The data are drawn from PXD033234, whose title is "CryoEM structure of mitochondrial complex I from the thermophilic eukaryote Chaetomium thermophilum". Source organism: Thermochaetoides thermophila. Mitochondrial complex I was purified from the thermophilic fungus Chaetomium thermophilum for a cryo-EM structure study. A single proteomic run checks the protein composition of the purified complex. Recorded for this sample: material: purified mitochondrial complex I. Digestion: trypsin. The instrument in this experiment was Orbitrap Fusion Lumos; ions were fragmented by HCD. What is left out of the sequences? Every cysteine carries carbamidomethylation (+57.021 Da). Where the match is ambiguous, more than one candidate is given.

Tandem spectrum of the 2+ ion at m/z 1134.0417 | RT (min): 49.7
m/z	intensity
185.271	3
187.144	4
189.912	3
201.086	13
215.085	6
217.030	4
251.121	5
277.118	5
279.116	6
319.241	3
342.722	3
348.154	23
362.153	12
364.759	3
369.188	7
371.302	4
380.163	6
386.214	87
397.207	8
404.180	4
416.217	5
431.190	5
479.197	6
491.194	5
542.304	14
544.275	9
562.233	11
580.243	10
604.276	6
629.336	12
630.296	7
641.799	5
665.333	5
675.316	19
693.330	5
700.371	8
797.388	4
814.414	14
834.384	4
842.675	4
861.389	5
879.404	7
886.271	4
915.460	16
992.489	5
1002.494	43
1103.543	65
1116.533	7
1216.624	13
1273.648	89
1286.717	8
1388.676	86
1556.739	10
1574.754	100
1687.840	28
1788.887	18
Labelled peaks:
m/z 386.214: y3
m/z 542.304: y5
m/z 629.336: y6
m/z 700.371: y7
m/z 814.414: y8
m/z 915.460: y9
m/z 1002.494: y10
m/z 1103.543: y11
m/z 1216.624: y12
m/z 1273.648: y13
m/z 1388.676: y14
m/z 1574.754: y15
m/z 1687.840: y16
m/z 1788.887: y17
m/z 201.086: b2
m/z 348.154: b3
m/z 479.197: b4
m/z 580.243: b5
m/z 693.330: b6
m/z 879.404: b7
m/z 369.188: y3-NH3
m/z 797.388: y8-NH3
m/z 1556.739: y15-H2O
m/z 562.233: b5-H2O
m/z 675.316: b6-H2O
m/z 861.389: b7-H2O
m/z 665.333: a6
m/z 251.121: int FM-CO
m/z 277.118: int EF
m/z 279.116: int FM
m/z 362.153: int FMT-H2O
m/z 380.163: int FMT
m/z 404.180: int TSTN
Peptide call: AEFMTLWDGLTSTNASGVPNR
Confidence: 0.99
Matched intensity: 87%; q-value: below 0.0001; Source protein: Membrane-spanning ATPase-like protein (CTHT_0034230, G0S654); Neutral mass: 2266.069 Da; Order not fixed by the main ion series: A1-E2, G17-V18, P19-R21